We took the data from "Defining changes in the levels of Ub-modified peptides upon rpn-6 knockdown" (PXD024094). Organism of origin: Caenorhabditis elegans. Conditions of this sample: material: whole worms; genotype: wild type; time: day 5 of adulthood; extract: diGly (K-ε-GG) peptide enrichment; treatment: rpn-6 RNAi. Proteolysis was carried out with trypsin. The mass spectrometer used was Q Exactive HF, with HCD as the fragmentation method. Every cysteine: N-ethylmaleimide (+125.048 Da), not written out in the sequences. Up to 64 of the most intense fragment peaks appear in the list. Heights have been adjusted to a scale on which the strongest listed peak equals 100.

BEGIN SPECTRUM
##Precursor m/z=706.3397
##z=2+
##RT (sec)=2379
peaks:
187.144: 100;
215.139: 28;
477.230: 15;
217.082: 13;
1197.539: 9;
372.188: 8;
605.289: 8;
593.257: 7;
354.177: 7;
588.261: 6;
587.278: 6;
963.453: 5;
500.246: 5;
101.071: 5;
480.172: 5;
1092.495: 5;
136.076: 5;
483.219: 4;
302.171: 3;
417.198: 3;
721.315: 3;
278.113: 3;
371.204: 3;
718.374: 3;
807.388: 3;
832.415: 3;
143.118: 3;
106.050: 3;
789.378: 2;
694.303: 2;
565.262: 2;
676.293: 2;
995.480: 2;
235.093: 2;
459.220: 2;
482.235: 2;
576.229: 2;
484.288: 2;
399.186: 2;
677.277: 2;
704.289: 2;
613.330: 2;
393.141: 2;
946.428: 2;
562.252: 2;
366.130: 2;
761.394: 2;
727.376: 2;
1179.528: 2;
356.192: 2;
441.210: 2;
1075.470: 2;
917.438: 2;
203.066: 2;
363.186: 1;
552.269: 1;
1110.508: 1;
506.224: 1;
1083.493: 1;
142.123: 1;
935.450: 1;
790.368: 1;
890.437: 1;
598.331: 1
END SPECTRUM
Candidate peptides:
- TLSDYNIQK[GG]ES (99%)
Chemical formula: C59H94N16O24
Calculated mass: 1410.6627 Da
Share of listed intensity explained: 87%
Cleavage: one end was not made by the enzyme
Order not fixed by the main ion series: T1-L2
Ions assigned:
mz,ion
101.071,imm(Q)
106.050,y1
136.076,imm(Y)
187.144,a2
203.066,internal-SD
215.139,b2
217.082,y2-H2O
235.093,y2
278.113,internal-YN
302.171,b3
354.177,internal-K[GG]E-H2O
356.192,internal-NIQ
366.130,internal-SDY
371.204,internal-QK[GG]
372.188,internal-K[GG]E
393.141,internal-DYN
399.186,b4-H2O
417.198,b4
459.220,y3-H2O
477.230,y3
480.172,internal-SDYN
482.235,internal-QK[GG]E-H2O
484.288,internal-IQK[GG]
500.246,internal-QK[GG]E
506.224,internal-DYNI
562.252,b5-H2O
587.278,y4-H2O
588.261,y4-NH3
598.331,internal-NIQK[GG]
605.289,y4
613.330,internal-IQK[GG]E
676.293,b6-H2O
677.277,b6-NH3
694.303,b6
718.374,y5
789.378,b7-H2O
790.368,b7-NH3
807.388,b7
832.415,y6
917.438,b8-H2O
935.450,b8
995.480,y7
1092.495,y8-H2O
1110.508,y8
1179.528,y9-H2O
1197.539,y9